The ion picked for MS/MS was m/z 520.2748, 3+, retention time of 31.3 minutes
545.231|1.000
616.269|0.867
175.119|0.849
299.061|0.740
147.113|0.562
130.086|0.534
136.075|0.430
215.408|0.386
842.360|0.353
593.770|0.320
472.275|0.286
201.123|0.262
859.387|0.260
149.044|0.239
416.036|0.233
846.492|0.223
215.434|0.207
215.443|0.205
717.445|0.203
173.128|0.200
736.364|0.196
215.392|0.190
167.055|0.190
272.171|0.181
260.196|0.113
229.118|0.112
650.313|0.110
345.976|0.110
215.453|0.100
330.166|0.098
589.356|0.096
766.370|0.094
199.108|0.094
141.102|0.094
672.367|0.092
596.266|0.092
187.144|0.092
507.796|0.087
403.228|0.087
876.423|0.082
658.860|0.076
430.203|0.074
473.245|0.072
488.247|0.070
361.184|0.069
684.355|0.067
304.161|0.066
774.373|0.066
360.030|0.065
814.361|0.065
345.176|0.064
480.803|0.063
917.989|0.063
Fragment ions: {"147.113": "y1+", "260.196": "y2+", "187.144": "y3++", "589.356": "y5+", "717.445": "y6+", "846.492": "y7+", "472.275": "y8++", "507.796": "y9++", "430.203": "b4+", "545.231": "b5+", "616.269": "b6+", "842.360": "b8+", "593.770": "b11++", "650.313": "b12++", "130.086": "y1-NH3+", "201.123": "internal-DL-CO", "229.118": "internal-DL", "330.166": "internal-TDL", "345.176": "internal-KTD", "684.355": "internal-PQ(deam)KTDL"}
Peptide call: SRGEN(deam)APQ(deam)KTDLLK (confident, 99%)
Chemical formula: C65H111N19O25; Intensity explained: 48%; Cleavages seen: 9 of 13; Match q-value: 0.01; Residues the ladder does not order: S1-E4, T10-D11

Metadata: Digestion protease: trypsin. The mass spectrometer used for acquisition was Q Exactive.